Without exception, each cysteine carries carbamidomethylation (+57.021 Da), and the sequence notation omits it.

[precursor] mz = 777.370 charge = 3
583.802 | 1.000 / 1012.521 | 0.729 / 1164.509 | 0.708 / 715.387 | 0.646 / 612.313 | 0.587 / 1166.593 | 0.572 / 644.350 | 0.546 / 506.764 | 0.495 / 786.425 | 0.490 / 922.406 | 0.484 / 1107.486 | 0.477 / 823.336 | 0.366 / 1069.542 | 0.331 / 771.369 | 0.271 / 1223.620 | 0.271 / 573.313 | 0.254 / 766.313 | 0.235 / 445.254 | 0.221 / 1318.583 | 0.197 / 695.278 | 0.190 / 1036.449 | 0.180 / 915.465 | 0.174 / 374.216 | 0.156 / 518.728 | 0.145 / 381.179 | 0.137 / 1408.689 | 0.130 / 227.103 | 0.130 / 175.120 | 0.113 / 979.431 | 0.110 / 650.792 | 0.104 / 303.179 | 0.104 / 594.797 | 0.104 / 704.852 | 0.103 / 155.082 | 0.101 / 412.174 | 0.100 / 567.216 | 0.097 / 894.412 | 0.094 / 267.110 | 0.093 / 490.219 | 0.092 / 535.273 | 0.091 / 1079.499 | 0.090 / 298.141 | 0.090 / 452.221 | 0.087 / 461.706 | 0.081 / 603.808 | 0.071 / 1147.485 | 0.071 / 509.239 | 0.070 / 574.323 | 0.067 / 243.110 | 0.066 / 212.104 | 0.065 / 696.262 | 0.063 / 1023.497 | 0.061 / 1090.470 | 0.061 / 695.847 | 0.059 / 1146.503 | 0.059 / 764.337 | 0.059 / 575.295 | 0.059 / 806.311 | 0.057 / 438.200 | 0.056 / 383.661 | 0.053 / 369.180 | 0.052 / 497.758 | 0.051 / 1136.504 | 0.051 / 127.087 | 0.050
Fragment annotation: {"y1": 175.12, "y2": 303.18, "y3": 374.22, "y4": 445.25, "y5": 573.31, "y6": 644.35, "y7": 715.39, "y8": 786.43, "y9": 915.47, "y10": 1012.52, "y10++": 506.76, "y11": 1069.54, "y11++": 535.27, "y12": 1166.59, "y12++": 583.80, "y13": 1223.62, "y13++": 612.31, "y16": 1408.69, "y16++": 704.85, "b2": 267.11, "b5": 567.22, "b6": 695.28, "b7": 766.31, "b7++": 383.66, "b8": 823.34, "b8++": 412.17, "b9": 922.41, "b9++": 461.71, "b10": 979.43, "b10++": 490.22, "b11": 1036.45, "b11++": 518.73, "b12": 1107.49, "b13": 1164.51, "b15": 1318.58, "y10-H2O++": 497.76, "y16-H2O++": 695.85, "y23-H2O++": 1023.50, "b8-NH3": 806.31, "b13-H2O": 1146.50, "b13-NH3": 1147.49, "b15-H2O++": 650.79, "b17-NH3++": 764.34, "a9": 894.41, "precursor-H2O+++": 771.37, "internal GP-CO": 127.09, "internal GP": 155.08, "internal GPG": 212.10, "internal PE": 227.10, "internal GGAG": 243.11, "internal PEA": 298.14, "internal PEAA": 369.18, "internal PGPE": 381.18}
Candidate: HEGQN[Deamidated]QAGVGGAGPGPEAAAQAAQR, low; or HEGQ[Deamidated]NQAGVGGAGPGPEAAAQAAQR, very low
Source protein: Serine/threonine-protein kinase H2 (PSKH2, Q96QS6)
Observed mass: 2329.088 Da

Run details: organism=Homo sapiens. Enzymatic digestion was performed using trypsin. Fragmentation: HCD.